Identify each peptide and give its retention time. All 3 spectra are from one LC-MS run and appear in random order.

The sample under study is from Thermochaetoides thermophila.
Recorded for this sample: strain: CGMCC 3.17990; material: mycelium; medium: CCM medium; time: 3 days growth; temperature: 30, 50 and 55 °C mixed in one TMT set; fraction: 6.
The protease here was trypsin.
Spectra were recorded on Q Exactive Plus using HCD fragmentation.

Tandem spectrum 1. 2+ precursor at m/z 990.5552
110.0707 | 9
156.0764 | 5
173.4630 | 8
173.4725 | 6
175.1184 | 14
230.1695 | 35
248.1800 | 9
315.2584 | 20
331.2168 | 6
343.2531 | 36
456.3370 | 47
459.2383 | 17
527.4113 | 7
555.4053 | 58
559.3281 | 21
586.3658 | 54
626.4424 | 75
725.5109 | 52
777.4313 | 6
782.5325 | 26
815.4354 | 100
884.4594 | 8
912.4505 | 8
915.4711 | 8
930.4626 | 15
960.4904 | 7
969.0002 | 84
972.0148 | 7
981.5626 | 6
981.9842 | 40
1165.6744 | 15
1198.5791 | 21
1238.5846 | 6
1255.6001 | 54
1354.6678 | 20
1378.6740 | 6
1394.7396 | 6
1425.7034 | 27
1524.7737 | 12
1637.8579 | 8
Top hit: [TMT6plex]-ILVAVGPGNN[Deamidated]GGDGLVAAR
Est. probability: 99%
Ion assignments: 175.1184 [y1], 586.3658 [y6], 815.4354 [y9], 930.4626 [y10], 1198.5791 [y13], 1255.6001 [y14], 1354.6678 [y15], 1425.7034 [y16], 1524.7737 [y17], 1637.8579 [y18], 343.2531 [b1], 456.3370 [b2], 555.4053 [b3], 626.4424 [b4], 725.5109 [b5], 782.5325 [b6], 1165.6744 [b10], 1394.7396 [b13], 912.4505 [y10-H2O], 315.2584 [a1], 527.4113 [a3], 230.1695 [whole tag]
Recorded at 26.6 min

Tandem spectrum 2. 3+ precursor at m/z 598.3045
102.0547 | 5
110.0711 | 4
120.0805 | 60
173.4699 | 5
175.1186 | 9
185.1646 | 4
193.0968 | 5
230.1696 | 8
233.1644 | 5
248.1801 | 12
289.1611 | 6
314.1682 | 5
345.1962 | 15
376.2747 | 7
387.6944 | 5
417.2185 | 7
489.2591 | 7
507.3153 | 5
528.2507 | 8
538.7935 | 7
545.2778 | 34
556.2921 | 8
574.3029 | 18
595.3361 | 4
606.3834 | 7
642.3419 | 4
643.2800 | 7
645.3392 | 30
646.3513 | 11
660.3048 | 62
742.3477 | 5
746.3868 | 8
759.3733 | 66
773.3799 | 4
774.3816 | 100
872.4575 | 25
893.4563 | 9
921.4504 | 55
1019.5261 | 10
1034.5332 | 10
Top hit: [TMT6plex]-N[Deamidated]AGTAEFLVDQQNR
Est. probability: 99%
Ion assignments: 175.1186 [y1], 289.1611 [y2], 417.2185 [y3], 545.2778 [y4], 660.3048 [y5], 759.3733 [y6], 872.4575 [y7], 1019.5261 [y8], 345.1962 [b1], 574.3029 [b4], 645.3392 [b5], 774.3816 [b6], 921.4504 [b7], 1034.5332 [b8], 528.2507 [y4-NH3], 643.2800 [y5-NH3], 742.3477 [y6-NH3], 556.2921 [b4-H2O], 746.3868 [a6], 893.4563 [a7], 102.0547 [imm(E)], 120.0805 [imm(F)], 230.1696 [whole tag]
Recorded at 22.4 min

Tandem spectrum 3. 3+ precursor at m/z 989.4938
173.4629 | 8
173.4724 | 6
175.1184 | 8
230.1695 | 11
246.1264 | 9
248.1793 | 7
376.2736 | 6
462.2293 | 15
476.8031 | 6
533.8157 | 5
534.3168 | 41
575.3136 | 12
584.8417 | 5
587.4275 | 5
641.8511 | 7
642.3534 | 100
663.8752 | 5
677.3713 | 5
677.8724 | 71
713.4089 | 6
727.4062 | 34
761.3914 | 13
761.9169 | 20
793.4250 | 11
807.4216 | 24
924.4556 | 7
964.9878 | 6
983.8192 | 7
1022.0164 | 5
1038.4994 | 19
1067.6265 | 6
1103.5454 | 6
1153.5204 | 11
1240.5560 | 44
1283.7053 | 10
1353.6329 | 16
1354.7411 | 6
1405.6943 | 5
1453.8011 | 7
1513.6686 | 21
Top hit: [TMT6plex]-K[TMT6plex]FFADTDAVC[Carbamidomethyl]ISDNYWLGTER
Est. probability: 99%
Ion assignments: 175.1184 [y1], 462.2293 [y4], 575.3136 [y5], 761.3914 [y6], 924.4556 [y7], 1038.4994 [y8], 1153.5204 [y9], 1240.5560 [y10], 1353.6329 [y11], 1513.6686 [y12], 587.4275 [b1], 476.8031 [b4(2+)], 1067.6265 [b5], 534.3168 [b5(2+)], 584.8417 [b6(2+)], 1283.7053 [b7], 642.3534 [b7(2+)], 1354.7411 [b8], 677.8724 [b8(2+)], 1453.8011 [b9], 727.4062 [b9(2+)], 807.4216 [b10(2+)], 964.9878 [b13(2+)], 1022.0164 [b14(2+)], 1103.5454 [b15(2+)], 983.8192 [p-NH3(3+)], 230.1695 [whole tag]
Recorded at 31.1 min